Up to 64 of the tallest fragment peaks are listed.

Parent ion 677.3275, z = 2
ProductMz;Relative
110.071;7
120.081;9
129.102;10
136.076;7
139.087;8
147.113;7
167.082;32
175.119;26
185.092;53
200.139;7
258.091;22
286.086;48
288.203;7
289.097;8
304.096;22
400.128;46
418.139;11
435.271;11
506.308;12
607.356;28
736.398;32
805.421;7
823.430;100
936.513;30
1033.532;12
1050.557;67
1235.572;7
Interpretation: [+43.0058]-EMNLSETAFIR
Match confidence: 0.99
Modified residues: carbamylation on the N-terminus | Molecular formula: C57H92N16O20S | Theoretical neutral mass: 1352.6395 Da | Precursor mass error: +0.7 ppm | Bonds covered: 9 of 10 | Protein match: Phenazine biosynthesis-like domain-containing protein (PBLD, P30039) | Location: 41-51 | Neutral mass: 1352.640 Da | Stretches of unproven order: E1-M2
Annotated peaks: 120.081 is imm(F), 175.119 is y1, 286.086 is b2-H2O, 288.203 is y2, 304.096 is b2, 400.128 is b3-H2O, 418.139 is b3, 435.271 is y3, 506.308 is y4, 607.356 is y5, 736.398 is y6, 805.421 is y7-H2O, 823.430 is y7, 936.513 is y8, 1033.532 is y9-NH3, 1050.557 is y9

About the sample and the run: Sample origin: Homo sapiens. Sample details: clinical group: histologically normal; time: adult; material: kidney; extract: SDS-PAGE gel protein fractionation; method: gel fractionation, LTQ Orbitrap Elite; fraction: 26. The sample was digested using trypsin. Precursors were fragmented using HCD.